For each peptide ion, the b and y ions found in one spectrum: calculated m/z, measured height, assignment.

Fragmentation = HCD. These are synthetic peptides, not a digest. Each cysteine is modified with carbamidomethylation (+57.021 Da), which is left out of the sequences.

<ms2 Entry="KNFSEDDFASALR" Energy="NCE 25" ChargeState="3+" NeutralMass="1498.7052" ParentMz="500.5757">
<ms2>
<ion mz="175.119" intensity="4" assignment="y1"/>
<ion mz="223.640" intensity="6" assignment="y4 2+"/>
<ion mz="259.158" intensity="9" assignment="y5 2+"/>
<ion mz="288.203" intensity="8" assignment="y2"/>
<ion mz="332.692" intensity="8" assignment="y6 2+"/>
<ion mz="359.240" intensity="19" assignment="y3"/>
<ion mz="361.161" intensity="2" assignment="b6 2+"/>
<ion mz="390.214" intensity="5" assignment="b3"/>
<ion mz="418.675" intensity="7" assignment="b7 2+"/>
<ion mz="446.272" intensity="100" assignment="y4"/>
<ion mz="477.246" intensity="3" assignment="b4"/>
<ion mz="492.209" intensity="5" assignment="b8 2+"/>
<ion mz="517.309" intensity="75" assignment="y5"/>
<ion mz="527.727" intensity="3" assignment="b9 2+"/>
<ion mz="571.243" intensity="2" assignment="b10 2+"/>
<ion mz="606.288" intensity="6" assignment="b5"/>
<ion mz="664.378" intensity="8" assignment="y6"/>
<ion mz="721.315" intensity="6" assignment="b6"/>
<ion mz="779.405" intensity="2" assignment="y7"/>
<ion mz="836.342" intensity="49" assignment="b7"/>
<ion mz="983.411" intensity="17" assignment="b8"/>
<ion mz="1054.448" intensity="2" assignment="b9"/>
</ms2>
</ms2>

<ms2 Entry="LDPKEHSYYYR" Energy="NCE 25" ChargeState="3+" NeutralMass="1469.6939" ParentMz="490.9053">
<ms2>
<ion mz="229.118" intensity="18" assignment="b2"/>
<ion mz="360.687" intensity="1" assignment="b6 2+"/>
<ion mz="376.174" intensity="1" assignment="y5 2+"/>
<ion mz="501.246" intensity="5" assignment="y3"/>
<ion mz="509.225" intensity="2" assignment="y7 2+"/>
<ion mz="573.272" intensity="5" assignment="y8 2+"/>
<ion mz="621.799" intensity="100" assignment="y9 2+"/>
<ion mz="664.309" intensity="3" assignment="y4"/>
<ion mz="679.312" intensity="9" assignment="y10 2+"/>
<ion mz="751.341" intensity="4" assignment="y5"/>
<ion mz="888.400" intensity="2" assignment="y6"/>
<ion mz="1017.442" intensity="3" assignment="y7"/>
</ms2>
</ms2>

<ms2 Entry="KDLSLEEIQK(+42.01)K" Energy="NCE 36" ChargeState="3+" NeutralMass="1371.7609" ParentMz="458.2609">
<ms2>
<ion mz="147.113" intensity="26" assignment="y1"/>
<ion mz="244.129" intensity="36" assignment="b2"/>
<ion mz="279.684" intensity="7" assignment="y4 2+"/>
<ion mz="317.218" intensity="100" assignment="y2"/>
<ion mz="357.213" intensity="31" assignment="b3"/>
<ion mz="444.245" intensity="42" assignment="b4"/>
<ion mz="445.277" intensity="46" assignment="y3"/>
<ion mz="557.329" intensity="40" assignment="b5"/>
<ion mz="558.361" intensity="48" assignment="y4"/>
<ion mz="686.372" intensity="17" assignment="b6"/>
<ion mz="687.404" intensity="35" assignment="y5"/>
<ion mz="815.415" intensity="16" assignment="b7"/>
<ion mz="816.446" intensity="11" assignment="y6"/>
</ms2>
</ms2>

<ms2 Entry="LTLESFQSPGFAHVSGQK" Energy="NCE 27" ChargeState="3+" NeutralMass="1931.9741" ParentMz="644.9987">
<ms2>
<ion mz="147.113" intensity="3" assignment="y1"/>
<ion mz="215.139" intensity="46" assignment="b2"/>
<ion mz="332.193" intensity="3" assignment="y3"/>
<ion mz="419.225" intensity="11" assignment="y4"/>
<ion mz="457.266" intensity="4" assignment="b4"/>
<ion mz="514.270" intensity="41" assignment="y10 2+"/>
<ion mz="518.293" intensity="8" assignment="y5"/>
<ion mz="544.298" intensity="3" assignment="b5"/>
<ion mz="557.786" intensity="38" assignment="y11 2+"/>
<ion mz="621.815" intensity="22" assignment="y12 2+"/>
<ion mz="655.352" intensity="14" assignment="y6"/>
<ion mz="695.349" intensity="27" assignment="y13 2+"/>
<ion mz="726.389" intensity="11" assignment="y7"/>
<ion mz="738.865" intensity="100" assignment="y14 2+"/>
<ion mz="803.386" intensity="72" assignment="y15 2+"/>
<ion mz="859.928" intensity="86" assignment="y16 2+"/>
<ion mz="910.452" intensity="30" assignment="y17 2+"/>
<ion mz="930.479" intensity="7" assignment="y9"/>
<ion mz="1027.532" intensity="67" assignment="y10"/>
<ion mz="1114.564" intensity="38" assignment="y11"/>
<ion mz="1242.623" intensity="7" assignment="y12"/>
</ms2>
</ms2>

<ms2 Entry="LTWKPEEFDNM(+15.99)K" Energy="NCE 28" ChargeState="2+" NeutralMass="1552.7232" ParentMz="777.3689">
<ms2>
<ion mz="147.113" intensity="3" assignment="y1"/>
<ion mz="215.139" intensity="6" assignment="b2"/>
<ion mz="294.148" intensity="4" assignment="y2"/>
<ion mz="401.218" intensity="4" assignment="b3"/>
<ion mz="408.191" intensity="12" assignment="y3"/>
<ion mz="513.216" intensity="2" assignment="y8 2+"/>
<ion mz="523.218" intensity="4" assignment="y4"/>
<ion mz="529.313" intensity="6" assignment="b4"/>
<ion mz="577.263" intensity="13" assignment="y9 2+"/>
<ion mz="626.366" intensity="1" assignment="b5"/>
<ion mz="630.798" intensity="1" assignment="b10 2+"/>
<ion mz="670.286" intensity="20" assignment="y5"/>
<ion mz="704.316" intensity="2" assignment="b11 2+"/>
<ion mz="720.827" intensity="10" assignment="y11 2+"/>
<ion mz="755.409" intensity="3" assignment="b6"/>
<ion mz="799.329" intensity="3" assignment="y6"/>
<ion mz="884.451" intensity="2" assignment="b7"/>
<ion mz="928.372" intensity="2" assignment="y7"/>
<ion mz="1025.424" intensity="100" assignment="y8"/>
<ion mz="1031.520" intensity="2" assignment="b8"/>
<ion mz="1146.547" intensity="6" assignment="b9"/>
<ion mz="1153.519" intensity="9" assignment="y9"/>
<ion mz="1260.589" intensity="2" assignment="b10"/>
<ion mz="1339.599" intensity="4" assignment="y10"/>
<ion mz="1407.625" intensity="1" assignment="b11"/>
</ms2>
</ms2>

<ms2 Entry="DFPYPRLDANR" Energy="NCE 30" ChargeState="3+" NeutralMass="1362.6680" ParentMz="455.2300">
<ms2>
<ion mz="175.119" intensity="3" assignment="y1"/>
<ion mz="263.103" intensity="3" assignment="b2"/>
<ion mz="360.199" intensity="7" assignment="y3"/>
<ion mz="421.236" intensity="33" assignment="y7 2+"/>
<ion mz="502.767" intensity="18" assignment="y8 2+"/>
<ion mz="551.294" intensity="100" assignment="y9 2+"/>
<ion mz="588.310" intensity="1" assignment="y5"/>
</ms2>
</ms2>

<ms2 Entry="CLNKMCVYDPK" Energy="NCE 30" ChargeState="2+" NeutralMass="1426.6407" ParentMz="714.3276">
<ms2>
<ion mz="147.113" intensity="8" assignment="y1"/>
<ion mz="244.166" intensity="100" assignment="y2"/>
<ion mz="274.122" intensity="7" assignment="b2"/>
<ion mz="359.193" intensity="2" assignment="y3"/>
<ion mz="388.165" intensity="6" assignment="b3"/>
<ion mz="516.260" intensity="2" assignment="b4"/>
<ion mz="522.256" intensity="1" assignment="y4"/>
<ion mz="577.770" intensity="1" assignment="y9 2+"/>
<ion mz="621.324" intensity="2" assignment="y5"/>
<ion mz="647.300" intensity="6" assignment="b5"/>
<ion mz="781.355" intensity="5" assignment="y6"/>
<ion mz="807.331" intensity="4" assignment="b6"/>
<ion mz="906.399" intensity="6" assignment="b7"/>
<ion mz="912.395" intensity="8" assignment="y7"/>
<ion mz="1040.490" intensity="5" assignment="y8"/>
<ion mz="1069.463" intensity="2" assignment="b8"/>
<ion mz="1154.533" intensity="8" assignment="y9"/>
<ion mz="1184.490" intensity="42" assignment="b9"/>
</ms2>
</ms2>

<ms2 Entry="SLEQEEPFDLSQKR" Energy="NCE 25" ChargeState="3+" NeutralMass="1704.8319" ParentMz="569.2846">
<ms2>
<ion mz="175.119" intensity="2" assignment="y1"/>
<ion mz="201.123" intensity="34" assignment="b2"/>
<ion mz="303.214" intensity="1" assignment="y2"/>
<ion mz="316.198" intensity="4" assignment="y5 2+"/>
<ion mz="330.166" intensity="8" assignment="b3"/>
<ion mz="373.711" intensity="2" assignment="y6 2+"/>
<ion mz="447.246" intensity="1" assignment="y7 2+"/>
<ion mz="458.225" intensity="2" assignment="b4"/>
<ion mz="495.772" intensity="45" assignment="y8 2+"/>
<ion mz="518.305" intensity="4" assignment="y4"/>
<ion mz="560.293" intensity="14" assignment="y9 2+"/>
<ion mz="587.267" intensity="2" assignment="b5"/>
<ion mz="624.815" intensity="34" assignment="y10 2+"/>
<ion mz="631.389" intensity="6" assignment="y5"/>
<ion mz="688.844" intensity="34" assignment="y11 2+"/>
<ion mz="716.310" intensity="2" assignment="b6"/>
<ion mz="746.416" intensity="4" assignment="y6"/>
<ion mz="753.365" intensity="100" assignment="y12 2+"/>
<ion mz="809.907" intensity="1" assignment="y13 2+"/>
<ion mz="893.484" intensity="2" assignment="y7"/>
<ion mz="990.537" intensity="15" assignment="y8"/>
<ion mz="1119.579" intensity="3" assignment="y9"/>
<ion mz="1248.622" intensity="2" assignment="y10"/>
</ms2>
</ms2>

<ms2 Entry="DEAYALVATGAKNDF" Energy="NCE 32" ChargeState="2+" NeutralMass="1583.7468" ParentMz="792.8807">
<ms2>
<ion mz="166.086" intensity="8" assignment="y1"/>
<ion mz="245.077" intensity="89" assignment="b2"/>
<ion mz="281.113" intensity="7" assignment="y2"/>
<ion mz="316.114" intensity="100" assignment="b3"/>
<ion mz="395.156" intensity="4" assignment="y3"/>
<ion mz="479.177" intensity="24" assignment="b4"/>
<ion mz="523.251" intensity="33" assignment="y4"/>
<ion mz="550.214" intensity="37" assignment="b5"/>
<ion mz="594.288" intensity="10" assignment="y5"/>
<ion mz="651.310" intensity="29" assignment="y6"/>
<ion mz="663.298" intensity="21" assignment="b6"/>
<ion mz="752.357" intensity="31" assignment="y7"/>
<ion mz="762.367" intensity="7" assignment="b7"/>
<ion mz="823.394" intensity="52" assignment="y8"/>
<ion mz="833.404" intensity="3" assignment="b8"/>
<ion mz="922.463" intensity="34" assignment="y9"/>
<ion mz="934.452" intensity="1" assignment="b9"/>
<ion mz="1035.547" intensity="20" assignment="y10"/>
<ion mz="1106.584" intensity="18" assignment="y11"/>
<ion mz="1269.647" intensity="7" assignment="y12"/>
<ion mz="1304.648" intensity="2" assignment="b13"/>
<ion mz="1340.684" intensity="3" assignment="y13"/>
<ion mz="1419.675" intensity="3" assignment="b14"/>
</ms2>
</ms2>